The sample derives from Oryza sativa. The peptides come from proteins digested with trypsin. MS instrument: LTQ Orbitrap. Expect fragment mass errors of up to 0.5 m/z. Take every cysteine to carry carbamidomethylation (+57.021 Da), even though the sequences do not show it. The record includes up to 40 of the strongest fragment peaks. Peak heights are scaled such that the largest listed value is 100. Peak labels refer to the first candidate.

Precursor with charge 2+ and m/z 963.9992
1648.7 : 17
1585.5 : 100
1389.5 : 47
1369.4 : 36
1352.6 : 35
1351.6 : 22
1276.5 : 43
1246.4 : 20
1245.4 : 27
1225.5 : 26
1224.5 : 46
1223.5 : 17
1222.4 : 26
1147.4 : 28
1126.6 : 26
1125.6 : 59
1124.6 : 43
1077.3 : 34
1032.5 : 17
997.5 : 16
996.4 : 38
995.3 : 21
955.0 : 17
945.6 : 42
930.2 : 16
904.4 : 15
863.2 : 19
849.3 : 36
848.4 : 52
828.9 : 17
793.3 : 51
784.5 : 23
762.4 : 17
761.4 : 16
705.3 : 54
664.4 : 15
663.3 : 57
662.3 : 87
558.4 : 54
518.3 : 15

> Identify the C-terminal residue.
That is lysine (K).

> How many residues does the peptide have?
19 residues.

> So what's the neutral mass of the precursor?
1925.984 Da. Working: subtract the proton mass 1.00728 from the m/z, then multiply by 2.

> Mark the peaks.
1585.5 -> y15, 558.4 -> y6, 705.3 -> y7, 793.3 -> y15++, 1389.5 -> y13, 1276.5 -> y12, 1369.4 -> b13, 1147.4 -> y11, 1222.4 -> b12, 784.5 -> y15-H2O++, 1351.6 -> b13-H2O, 995.3 -> a10, 1223.5 -> b12 13C, 1032.5 -> y10, 762.4 -> b8-H2O, 955.0 -> prec-H2O++, 1648.7 -> b16-H2O, 828.9 -> y16++, 904.4 -> y9

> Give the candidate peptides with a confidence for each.
QAAAPVIEDQAQFPSLGGK - 99%

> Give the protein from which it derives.
Nuclear RNA binding protein A (Os05g0589600, Q6I5E4), residues 365 to 383.

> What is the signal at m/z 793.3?
The peak at m/z 793.3 belongs to y15++, i.e. the last 15 residues (PVIEDQAQFPSLGGK), charge 2+.